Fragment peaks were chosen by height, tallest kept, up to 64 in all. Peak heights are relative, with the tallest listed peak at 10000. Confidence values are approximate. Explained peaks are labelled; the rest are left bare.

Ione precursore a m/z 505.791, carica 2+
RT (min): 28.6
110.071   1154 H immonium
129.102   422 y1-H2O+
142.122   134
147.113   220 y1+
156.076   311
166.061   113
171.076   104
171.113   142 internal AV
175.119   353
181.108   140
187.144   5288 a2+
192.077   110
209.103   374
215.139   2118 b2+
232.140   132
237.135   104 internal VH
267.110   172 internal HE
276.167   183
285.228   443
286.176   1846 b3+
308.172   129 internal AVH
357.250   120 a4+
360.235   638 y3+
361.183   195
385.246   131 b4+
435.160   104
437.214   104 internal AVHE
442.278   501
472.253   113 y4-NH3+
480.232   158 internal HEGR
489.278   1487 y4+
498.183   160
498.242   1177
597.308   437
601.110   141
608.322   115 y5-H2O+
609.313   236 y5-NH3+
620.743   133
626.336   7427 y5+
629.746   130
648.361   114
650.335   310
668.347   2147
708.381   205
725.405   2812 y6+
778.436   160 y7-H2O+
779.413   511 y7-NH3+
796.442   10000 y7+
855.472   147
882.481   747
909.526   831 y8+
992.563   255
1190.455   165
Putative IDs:
  TIAVHEGRK (99%)
Mods: none
Monoisotopic mass: 1009.5669 Da
Explained intensity: 79%
Bond coverage: 7 of 8
Neutral mass: 1009.567 Da
Residues whose order the peaks leave open: G7-R8

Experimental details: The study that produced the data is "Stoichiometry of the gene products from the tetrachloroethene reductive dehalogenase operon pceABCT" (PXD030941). The digesting enzyme was trypsin. Measurements were performed with Orbitrap Exploris 480 as the instrument.